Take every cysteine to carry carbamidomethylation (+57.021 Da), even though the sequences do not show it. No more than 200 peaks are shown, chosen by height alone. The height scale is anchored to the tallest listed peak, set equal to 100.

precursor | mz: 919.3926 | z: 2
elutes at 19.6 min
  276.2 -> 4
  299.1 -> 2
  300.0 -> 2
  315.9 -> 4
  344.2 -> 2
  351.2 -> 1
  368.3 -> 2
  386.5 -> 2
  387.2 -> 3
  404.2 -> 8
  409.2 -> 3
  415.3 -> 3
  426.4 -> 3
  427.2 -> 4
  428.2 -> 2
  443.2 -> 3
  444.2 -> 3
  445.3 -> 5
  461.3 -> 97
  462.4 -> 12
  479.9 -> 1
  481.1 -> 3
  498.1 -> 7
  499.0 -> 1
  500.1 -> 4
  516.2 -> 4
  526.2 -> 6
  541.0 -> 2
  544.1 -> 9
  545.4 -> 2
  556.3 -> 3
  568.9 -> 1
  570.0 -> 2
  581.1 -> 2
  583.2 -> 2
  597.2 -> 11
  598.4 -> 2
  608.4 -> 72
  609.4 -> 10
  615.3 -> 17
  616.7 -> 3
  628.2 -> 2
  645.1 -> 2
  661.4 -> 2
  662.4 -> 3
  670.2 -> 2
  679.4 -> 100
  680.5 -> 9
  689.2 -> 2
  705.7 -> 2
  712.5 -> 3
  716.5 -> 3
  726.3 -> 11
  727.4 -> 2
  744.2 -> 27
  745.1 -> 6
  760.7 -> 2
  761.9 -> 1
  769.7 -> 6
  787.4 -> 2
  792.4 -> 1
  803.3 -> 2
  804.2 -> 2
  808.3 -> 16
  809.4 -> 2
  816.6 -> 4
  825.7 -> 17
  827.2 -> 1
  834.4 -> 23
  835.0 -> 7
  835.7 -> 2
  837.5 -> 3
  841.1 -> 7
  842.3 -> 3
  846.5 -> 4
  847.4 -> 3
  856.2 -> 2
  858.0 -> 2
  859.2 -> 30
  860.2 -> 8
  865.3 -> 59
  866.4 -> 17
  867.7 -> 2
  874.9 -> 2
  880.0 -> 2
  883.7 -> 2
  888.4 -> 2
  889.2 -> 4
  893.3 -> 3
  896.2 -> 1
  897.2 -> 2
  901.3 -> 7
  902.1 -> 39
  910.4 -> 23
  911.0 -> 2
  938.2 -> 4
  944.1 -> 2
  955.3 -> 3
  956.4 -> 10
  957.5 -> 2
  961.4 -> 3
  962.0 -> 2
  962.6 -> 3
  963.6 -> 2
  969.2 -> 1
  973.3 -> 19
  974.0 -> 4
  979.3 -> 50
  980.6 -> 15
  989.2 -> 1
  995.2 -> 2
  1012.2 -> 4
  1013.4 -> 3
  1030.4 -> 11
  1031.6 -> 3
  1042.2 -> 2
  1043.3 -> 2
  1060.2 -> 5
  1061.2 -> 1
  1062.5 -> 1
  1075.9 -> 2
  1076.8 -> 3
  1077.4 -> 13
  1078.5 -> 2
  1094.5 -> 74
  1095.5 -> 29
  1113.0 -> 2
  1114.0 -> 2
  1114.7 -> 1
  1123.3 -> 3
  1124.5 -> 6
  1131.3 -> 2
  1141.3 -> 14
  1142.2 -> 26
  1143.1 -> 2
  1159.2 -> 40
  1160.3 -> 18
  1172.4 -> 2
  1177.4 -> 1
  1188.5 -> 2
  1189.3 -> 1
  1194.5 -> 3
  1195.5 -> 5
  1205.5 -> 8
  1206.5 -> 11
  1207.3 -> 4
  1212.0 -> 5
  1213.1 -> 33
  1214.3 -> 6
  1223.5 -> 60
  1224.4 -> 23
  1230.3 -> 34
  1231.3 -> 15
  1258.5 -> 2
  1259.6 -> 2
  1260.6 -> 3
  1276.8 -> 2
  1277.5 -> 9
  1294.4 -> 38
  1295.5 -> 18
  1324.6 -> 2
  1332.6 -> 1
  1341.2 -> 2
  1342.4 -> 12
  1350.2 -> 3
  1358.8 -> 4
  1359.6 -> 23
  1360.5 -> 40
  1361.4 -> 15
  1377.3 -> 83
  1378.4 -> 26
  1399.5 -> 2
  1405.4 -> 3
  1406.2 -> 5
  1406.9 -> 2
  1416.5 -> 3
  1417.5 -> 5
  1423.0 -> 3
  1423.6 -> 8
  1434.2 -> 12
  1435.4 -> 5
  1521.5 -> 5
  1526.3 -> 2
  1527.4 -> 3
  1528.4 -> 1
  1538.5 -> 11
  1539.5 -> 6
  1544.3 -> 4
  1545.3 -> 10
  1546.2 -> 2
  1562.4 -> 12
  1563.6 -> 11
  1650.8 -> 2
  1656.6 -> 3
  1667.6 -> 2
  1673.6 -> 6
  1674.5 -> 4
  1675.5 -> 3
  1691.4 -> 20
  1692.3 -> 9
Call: AVEDEAEDNGEAFGQEK, almost certain
Elemental formula: C75H112N20O34 | Explained intensity: 72% | Bond coverage: 15 of 16 | Precursor neutral mass: 1836.771 Da | Order not fixed by the main ion series: A1-V2
Fragment annotation: 276.2 (y2), 404.2 (y3), 461.3 (y4), 462.4 (y4 isotope), 516.2 (a5), 526.2 (b5-18), 544.1 (b5), 597.2 (b6-18), 598.4 (b6-18 isotope), 608.4 (y5), 609.4 (y5 isotope), 615.3 (b6), 679.4 (y6), 680.5 (y6 isotope), 726.3 (b7-18), 727.4 (b7-18 isotope), 744.2 (b7), 745.1 (b7 isotope), 808.3 (y7), 809.4 (y7 isotope), 834.4 (y15^2), 859.2 (b8), 860.2 (b8 isotope), 865.3 (y8), 866.4 (y8 isotope), 910.4 (precursor-18^2), 955.3 (b9-18), 956.4 (b9-17), 957.5 (b9-17 isotope), 961.4 (y9-18), 973.3 (b9), 979.3 (y9), 1012.2 (b10-18), 1030.4 (b10), 1077.4 (y10-17), 1078.5 (y10-17 isotope), 1094.5 (y10), 1095.5 (y10 isotope), 1141.3 (b11-18), 1159.2 (b11), 1160.3 (b11 isotope), 1223.5 (y11), 1224.4 (y11 isotope), 1230.3 (b12), 1231.3 (b12 isotope), 1277.5 (y12-17), 1294.4 (y12), 1295.5 (y12 isotope), 1360.5 (b13-17), 1361.4 (b13-17 isotope), 1377.3 (b13), 1378.4 (b13 isotope), 1416.5 (b14-18), 1417.5 (b14-17), 1423.6 (y13), 1434.2 (b14), 1435.4 (b14 isotope), 1521.5 (y14-17), 1538.5 (y14), 1539.5 (y14 isotope), 1562.4 (b15), 1563.6 (b15 isotope), 1667.6 (y15), 1673.6 (b16-18), 1691.4 (b16), 1692.3 (b16 isotope)

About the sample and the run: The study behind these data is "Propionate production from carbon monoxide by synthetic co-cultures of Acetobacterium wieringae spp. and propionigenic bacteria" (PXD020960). The study covers Acetobacterium wieringae and Anaerotignum neopropionicum DSM 3847. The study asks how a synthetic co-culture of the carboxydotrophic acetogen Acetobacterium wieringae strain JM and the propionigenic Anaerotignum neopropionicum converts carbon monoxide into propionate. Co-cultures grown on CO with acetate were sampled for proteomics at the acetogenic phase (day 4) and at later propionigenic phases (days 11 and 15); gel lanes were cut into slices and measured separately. The sample: strain: Acetobacterium wieringae strain JM + Anaerotignum neopropionicum DSM 3847; material: cell pellet; treatment: carbon monoxide with 20 mM acetate; medium: basal medium with 1 mM formate, 0.1 g/L yeast extract, 20 mM acetate, CO/N2/CO2 (50:30:20) headspace; time: day 15; extract: SDS lysate, in-gel trypsin digest; fraction: gel slice 1. The peptides result from digestion with trypsin. Peptides were fragmented with CID and the spectra were recorded on LTQ Orbitrap. Fragment m/z values are accurate only to about 0.5.